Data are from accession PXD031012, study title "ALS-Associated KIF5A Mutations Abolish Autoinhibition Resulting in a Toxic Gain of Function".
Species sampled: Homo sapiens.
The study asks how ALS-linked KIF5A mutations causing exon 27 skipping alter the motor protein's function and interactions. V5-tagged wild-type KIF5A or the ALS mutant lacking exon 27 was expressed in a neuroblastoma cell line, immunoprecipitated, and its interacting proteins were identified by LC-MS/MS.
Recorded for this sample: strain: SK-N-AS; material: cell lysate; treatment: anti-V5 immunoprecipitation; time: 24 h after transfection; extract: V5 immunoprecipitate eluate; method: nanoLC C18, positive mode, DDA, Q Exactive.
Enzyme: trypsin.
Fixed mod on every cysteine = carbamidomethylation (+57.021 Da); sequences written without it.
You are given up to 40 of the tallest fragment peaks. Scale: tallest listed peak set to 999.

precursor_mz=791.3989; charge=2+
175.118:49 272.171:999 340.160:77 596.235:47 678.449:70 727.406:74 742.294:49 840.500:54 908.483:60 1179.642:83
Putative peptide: ETGDPGGQLVLAGDPR, probability 90%
Modifications: none | Chemical formula: C66H108N20O25 | Matched intensity: 92% | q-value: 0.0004 | Source protein: Helicase MOV-10 (MOV10, Q9HCE1) | Residues: 667-682 | Organism: Homo sapiens | Neutral mass: 1580.783 Da | Residues the ladder does not order: E1-D4, P5-Q8, V10-D14
Explained peaks: 175.12 y1 | 272.17 y2 | 340.16 internal-PGGQ | 596.24 b7-H2O | 727.41 y7 | 742.29 b8 | 840.50 y8 | 1179.64 y12